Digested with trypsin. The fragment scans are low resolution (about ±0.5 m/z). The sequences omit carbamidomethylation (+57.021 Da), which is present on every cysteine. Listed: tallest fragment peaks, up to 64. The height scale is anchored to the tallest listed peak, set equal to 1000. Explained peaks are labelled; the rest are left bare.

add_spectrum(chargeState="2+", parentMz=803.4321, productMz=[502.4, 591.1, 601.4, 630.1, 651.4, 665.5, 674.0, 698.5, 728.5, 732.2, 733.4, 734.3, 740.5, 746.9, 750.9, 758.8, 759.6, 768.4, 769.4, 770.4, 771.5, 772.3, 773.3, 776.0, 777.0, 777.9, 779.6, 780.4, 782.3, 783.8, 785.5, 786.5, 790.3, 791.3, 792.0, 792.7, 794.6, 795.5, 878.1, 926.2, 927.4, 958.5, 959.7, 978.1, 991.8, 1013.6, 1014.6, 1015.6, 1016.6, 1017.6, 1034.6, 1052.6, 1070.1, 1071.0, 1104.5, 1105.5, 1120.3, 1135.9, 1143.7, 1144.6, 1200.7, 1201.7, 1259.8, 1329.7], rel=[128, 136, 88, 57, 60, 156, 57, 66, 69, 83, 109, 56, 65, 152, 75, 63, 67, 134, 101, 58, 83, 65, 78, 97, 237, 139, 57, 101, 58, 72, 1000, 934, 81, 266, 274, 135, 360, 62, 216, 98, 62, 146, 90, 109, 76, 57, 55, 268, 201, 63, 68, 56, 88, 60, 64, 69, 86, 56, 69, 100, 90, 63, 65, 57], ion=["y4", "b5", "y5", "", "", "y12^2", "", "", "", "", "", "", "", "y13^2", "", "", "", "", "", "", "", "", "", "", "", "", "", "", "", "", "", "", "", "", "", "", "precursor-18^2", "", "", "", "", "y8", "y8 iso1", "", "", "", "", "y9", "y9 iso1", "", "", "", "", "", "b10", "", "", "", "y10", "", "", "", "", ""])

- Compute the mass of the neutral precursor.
  Taking the proton mass 1.00728 off the m/z and then multiplying by 2 gives 1604.850 Da.

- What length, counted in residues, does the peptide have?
  Number of residues: 14.

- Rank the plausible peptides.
  LYADQGPM(+15.99)LVELLK, probability 99%

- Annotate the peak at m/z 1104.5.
  m/z 1104.5: b10, the first 10 residues (LYADQGPMLV), charge 1+.

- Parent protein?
  Histone deacetylase interacting domain-containing protein (CHLRE_03g180800v5, A0A2K3DXQ9), residues 504 to 517.

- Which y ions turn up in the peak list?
  y4, y5, y8, y9, y10, y12 and y13.

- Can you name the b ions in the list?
  b5 and b10.